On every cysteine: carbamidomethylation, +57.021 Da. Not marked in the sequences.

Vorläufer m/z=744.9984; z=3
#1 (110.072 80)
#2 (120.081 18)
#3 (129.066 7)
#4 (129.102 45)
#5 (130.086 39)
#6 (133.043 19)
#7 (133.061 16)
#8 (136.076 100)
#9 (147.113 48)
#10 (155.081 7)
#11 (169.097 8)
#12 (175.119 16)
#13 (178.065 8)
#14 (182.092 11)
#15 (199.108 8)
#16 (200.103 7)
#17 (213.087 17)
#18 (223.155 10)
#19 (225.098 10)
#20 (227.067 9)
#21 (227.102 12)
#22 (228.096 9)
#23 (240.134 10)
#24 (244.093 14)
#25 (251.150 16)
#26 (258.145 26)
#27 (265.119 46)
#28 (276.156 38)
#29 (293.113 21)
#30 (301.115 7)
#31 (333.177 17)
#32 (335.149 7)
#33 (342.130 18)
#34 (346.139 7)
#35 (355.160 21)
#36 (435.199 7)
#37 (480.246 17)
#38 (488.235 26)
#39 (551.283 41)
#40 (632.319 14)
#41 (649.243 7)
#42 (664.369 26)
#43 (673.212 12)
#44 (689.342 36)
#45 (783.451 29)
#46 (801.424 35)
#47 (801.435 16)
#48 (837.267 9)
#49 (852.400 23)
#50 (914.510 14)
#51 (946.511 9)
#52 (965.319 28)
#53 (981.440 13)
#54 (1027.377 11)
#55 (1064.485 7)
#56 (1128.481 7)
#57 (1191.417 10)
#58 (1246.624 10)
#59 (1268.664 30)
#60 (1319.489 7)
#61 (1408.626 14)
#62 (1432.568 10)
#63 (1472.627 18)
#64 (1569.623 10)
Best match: YECSHCQPEQIHIAFGEK - 99%
Mods: only the fixed ones
Molecular formula: C96H141N27O31S2
Monoisotopic mass: 2231.9728 Da
Explained intensity: 65%
Bond coverage: 12 of 17
Stretches of unproven order: Y1-E2, C3-C6, P8-E9
Peak labels:
#1 (110.072 80) <imm(H)>
#2 (120.081 18) <imm(F)>
#3 (129.066 7) <none>
#4 (129.102 45) <y1-18>
#5 (130.086 39) <y1-17>
#6 (133.043 19) <imm(C(cam))>
#7 (133.061 16) <none>
#8 (136.076 100) <imm(Y)>
#9 (147.113 48) <y1>
#10 (155.081 7) <none>
#11 (169.097 8) <none>
#12 (175.119 16) <none>
#13 (178.065 8) <none>
#14 (182.092 11) <none>
#15 (199.108 8) <int(PE-28)>
#16 (200.103 7) <none>
#17 (213.087 17) <none>
#18 (223.155 10) <int(IH-28)>
#19 (225.098 10) <int(SH)>
#20 (227.067 9) <none>
#21 (227.102 12) <int(PE)>
#22 (228.096 9) <none>
#23 (240.134 10) <none>
#24 (244.093 14) <none>
#25 (251.150 16) <int(IH)>
#26 (258.145 26) <y2-18>
#27 (265.119 46) <a2>
#28 (276.156 38) <y2>
#29 (293.113 21) <b2>
#30 (301.115 7) <none>
#31 (333.177 17) <y3>
#32 (335.149 7) <none>
#33 (342.130 18) <none>
#34 (346.139 7) <none>
#35 (355.160 21) <int(QPE)>
#36 (435.199 7) <none>
#37 (480.246 17) <y4>
#38 (488.235 26) <none>
#39 (551.283 41) <y5>
#40 (632.319 14) <none>
#41 (649.243 7) <none>
#42 (664.369 26) <y6>
#43 (673.212 12) <none>
#44 (689.342 36) <none>
#45 (783.451 29) <none>
#46 (801.424 35) <y7>
#47 (801.435 16) <none>
#48 (837.267 9) <b6>
#49 (852.400 23) <none>
#50 (914.510 14) <y8>
#51 (946.511 9) <none>
#52 (965.319 28) <b7>
#53 (981.440 13) <none>
#54 (1027.377 11) <none>
#55 (1064.485 7) <none>
#56 (1128.481 7) <none>
#57 (1191.417 10) <b9>
#58 (1246.624 10) <none>
#59 (1268.664 30) <y11>
#60 (1319.489 7) <b10>
#61 (1408.626 14) <none>
#62 (1432.568 10) <b11>
#63 (1472.627 18) <none>
#64 (1569.623 10) <b12>

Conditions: The study's record names Spodoptera frugiperda and Trichoplusia ni. The sample: strain: Sf21; material: cells; extract: tryptic peptides, high pH reversed-phase prefractionated; method: MaxQuant Andromeda peak list, HCD FTMS. Enzyme: trypsin. The peak lists were processed by MaxQuant, which moves fragments of known charge to their 1+ m/z.